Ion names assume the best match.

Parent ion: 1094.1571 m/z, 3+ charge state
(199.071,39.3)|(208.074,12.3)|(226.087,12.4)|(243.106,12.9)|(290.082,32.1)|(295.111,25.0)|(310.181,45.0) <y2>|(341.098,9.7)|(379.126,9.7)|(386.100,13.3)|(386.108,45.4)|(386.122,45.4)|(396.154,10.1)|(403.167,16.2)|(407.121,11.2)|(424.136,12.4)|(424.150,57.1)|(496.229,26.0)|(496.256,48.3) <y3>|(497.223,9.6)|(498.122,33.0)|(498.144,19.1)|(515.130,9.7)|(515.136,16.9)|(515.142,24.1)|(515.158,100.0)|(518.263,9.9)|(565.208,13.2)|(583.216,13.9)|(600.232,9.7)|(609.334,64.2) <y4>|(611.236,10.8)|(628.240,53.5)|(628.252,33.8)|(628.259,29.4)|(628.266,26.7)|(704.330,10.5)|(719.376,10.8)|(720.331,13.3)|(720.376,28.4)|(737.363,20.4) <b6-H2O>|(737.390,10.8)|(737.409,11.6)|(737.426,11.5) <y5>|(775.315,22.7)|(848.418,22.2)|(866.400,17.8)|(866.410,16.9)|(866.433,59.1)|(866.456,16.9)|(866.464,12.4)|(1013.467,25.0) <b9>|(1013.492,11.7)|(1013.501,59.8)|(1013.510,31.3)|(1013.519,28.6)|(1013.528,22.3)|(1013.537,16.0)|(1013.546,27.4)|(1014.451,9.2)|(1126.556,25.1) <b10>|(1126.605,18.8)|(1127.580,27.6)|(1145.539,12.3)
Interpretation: GKC(cam)FVYSNGLM(ox)DHLC(cam)VC(cam)EEGGNKLWYK (confidence 60%) or none of these (confidence 40%)
Observed mass: 3279.449 Da

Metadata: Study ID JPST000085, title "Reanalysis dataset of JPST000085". Derived from Homo sapiens. Recorded for this sample: strain: 585A1 induced pluripotent stem cell line; material: cells. Cleavage enzyme: trypsin. Analysis was carried out on TripleTOF 5600.